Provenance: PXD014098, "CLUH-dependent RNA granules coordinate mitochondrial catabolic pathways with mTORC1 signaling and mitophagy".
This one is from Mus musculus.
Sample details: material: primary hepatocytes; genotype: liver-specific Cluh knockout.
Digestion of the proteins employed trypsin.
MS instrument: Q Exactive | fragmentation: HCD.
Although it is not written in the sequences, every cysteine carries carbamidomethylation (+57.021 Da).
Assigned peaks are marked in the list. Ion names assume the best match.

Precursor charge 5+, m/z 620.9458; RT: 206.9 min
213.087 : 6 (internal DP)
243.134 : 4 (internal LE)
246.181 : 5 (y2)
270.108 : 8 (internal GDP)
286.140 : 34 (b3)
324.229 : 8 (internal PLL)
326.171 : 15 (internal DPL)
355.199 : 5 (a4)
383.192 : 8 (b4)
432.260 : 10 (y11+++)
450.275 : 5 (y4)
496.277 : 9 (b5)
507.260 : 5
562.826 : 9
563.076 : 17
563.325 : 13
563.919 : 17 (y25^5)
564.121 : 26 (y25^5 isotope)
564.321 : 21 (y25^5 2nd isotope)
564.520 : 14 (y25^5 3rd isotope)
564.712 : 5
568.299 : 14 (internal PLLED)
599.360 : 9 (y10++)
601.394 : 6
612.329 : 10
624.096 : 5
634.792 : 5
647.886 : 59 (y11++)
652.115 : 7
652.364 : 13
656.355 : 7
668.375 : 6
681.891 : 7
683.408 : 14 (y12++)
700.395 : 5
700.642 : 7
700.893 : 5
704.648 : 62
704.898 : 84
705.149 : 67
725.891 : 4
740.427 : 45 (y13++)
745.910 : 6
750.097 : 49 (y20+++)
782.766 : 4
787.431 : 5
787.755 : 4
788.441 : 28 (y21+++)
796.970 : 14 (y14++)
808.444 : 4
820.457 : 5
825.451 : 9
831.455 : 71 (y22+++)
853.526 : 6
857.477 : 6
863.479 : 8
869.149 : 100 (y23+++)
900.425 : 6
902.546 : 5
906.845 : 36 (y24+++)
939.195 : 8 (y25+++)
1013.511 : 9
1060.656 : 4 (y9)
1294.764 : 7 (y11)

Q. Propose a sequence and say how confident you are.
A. LGDPLLEDTRMGPLINAPHLERVLGFVK, probability 0.99